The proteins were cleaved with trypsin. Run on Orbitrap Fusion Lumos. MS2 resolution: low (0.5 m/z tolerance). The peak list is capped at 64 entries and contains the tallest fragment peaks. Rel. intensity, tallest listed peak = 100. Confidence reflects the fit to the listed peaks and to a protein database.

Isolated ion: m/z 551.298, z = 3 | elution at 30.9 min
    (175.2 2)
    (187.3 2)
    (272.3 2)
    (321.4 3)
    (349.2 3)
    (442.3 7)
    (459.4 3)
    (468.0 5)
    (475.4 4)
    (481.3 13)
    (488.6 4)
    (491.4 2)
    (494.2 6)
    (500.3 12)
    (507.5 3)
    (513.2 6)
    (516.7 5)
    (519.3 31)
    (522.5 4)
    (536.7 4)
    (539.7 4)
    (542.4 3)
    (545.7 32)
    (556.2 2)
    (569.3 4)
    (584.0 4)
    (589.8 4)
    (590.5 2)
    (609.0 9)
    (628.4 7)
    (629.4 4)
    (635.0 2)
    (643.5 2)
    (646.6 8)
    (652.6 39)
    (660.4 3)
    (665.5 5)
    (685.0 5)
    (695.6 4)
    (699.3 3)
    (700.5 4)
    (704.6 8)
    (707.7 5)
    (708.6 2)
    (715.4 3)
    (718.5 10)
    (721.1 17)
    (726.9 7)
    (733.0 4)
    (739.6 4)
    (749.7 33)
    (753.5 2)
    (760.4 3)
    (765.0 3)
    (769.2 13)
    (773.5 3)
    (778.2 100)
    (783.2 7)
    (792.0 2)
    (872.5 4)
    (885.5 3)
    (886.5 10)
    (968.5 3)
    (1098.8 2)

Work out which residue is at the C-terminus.
Arginine (R)

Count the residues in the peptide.
14 residues.

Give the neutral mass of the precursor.
The neutral mass is 1650.872 Da, from (m/z − 1.00728) × 3.

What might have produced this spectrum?
PGGHSQTLRPFLWR
Confidence in the match: 0.99

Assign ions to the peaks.
718.5 -> y5; 609.0 -> y9++; 652.6 -> y10++; 721.1 -> y11++; 481.3 -> y11+++; 749.7 -> y12++; 500.3 -> y12+++; 778.2 -> y13++; 519.3 -> y13+++; 349.2 -> b4; 665.5 -> b7; 468.0 -> b9++; 646.6 -> b12++; 739.6 -> b13++; 769.2 -> y13-H2O++; 545.7 -> p-H2O+++

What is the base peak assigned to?
Identity of m/z 778.2: y13++ - the last 13 residues (GGHSQTLRPFLWR), charge 2+.

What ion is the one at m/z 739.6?
The ion b13++ accounts for m/z 739.6: the first 13 residues (PGGHSQTLRPFLW), charge 2+.

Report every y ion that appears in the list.
y5, y9, y10, y11, y12 and y13.